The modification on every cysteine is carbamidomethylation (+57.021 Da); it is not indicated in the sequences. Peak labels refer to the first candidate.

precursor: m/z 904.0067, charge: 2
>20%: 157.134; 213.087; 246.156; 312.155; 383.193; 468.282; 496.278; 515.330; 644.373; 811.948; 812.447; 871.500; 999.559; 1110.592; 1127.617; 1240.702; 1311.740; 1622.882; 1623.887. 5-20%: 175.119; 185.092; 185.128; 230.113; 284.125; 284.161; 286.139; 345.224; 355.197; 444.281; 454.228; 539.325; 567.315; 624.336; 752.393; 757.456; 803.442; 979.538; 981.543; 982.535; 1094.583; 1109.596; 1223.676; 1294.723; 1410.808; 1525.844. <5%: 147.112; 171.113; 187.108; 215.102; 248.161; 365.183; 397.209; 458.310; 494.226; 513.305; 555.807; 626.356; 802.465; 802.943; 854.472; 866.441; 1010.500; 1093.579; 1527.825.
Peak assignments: 1127.62 y10, 312.16 internal PDV, 213.09 internal PD, 999.56 y9, 383.19 internal PDVA, 1240.70 y11, 1311.74 y12, 871.50 y8, 515.33 y5, 812.45 y15(2+) M+1, 644.37 y6, 496.28 b5, 811.95 y15(2+), 1623.89 y15 M+1, 468.28 a5, 1110.59 y10-NH3, 1622.88 y15, 157.13 a2, 246.16 y2, 345.22 y3, 757.46 y7, 567.32 b6, 624.34 internal PDVALQ, 982.54 y9-NH3, 175.12 y1, 1410.81 y13, 185.13 b2, 185.09 internal PD-CO, 1525.84 y14, 1294.72 y12-NH3, 981.54 y9-H2O, 1223.68 y11-NH3, 286.14 internal DVA, 854.47 y8-NH3, 215.10 internal DV, 458.31 y4, 171.11 internal VA, 187.11 internal DV-CO, 397.21 b4, 626.36 y6-H2O, 802.94 y15-H2O(2+)
Putative IDs:
1) AIPDVALQQNIEGLVAR, 99%
Modified residues: none; Formula: C79H135N23O25; Backbone bonds with an ion: 15 of 16; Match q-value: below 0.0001; Species: Bdellovibrio bacteriovorus; Residues whose order the peaks leave open: A1-I2

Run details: Experimental condition: organism: Bdellovibrio bacteriovorus; material: cells; extract: whole cell extract; method: Q Exactive, HCD, 120 min gradient. Proteolysis: trypsin. The method of fragmentation was HCD.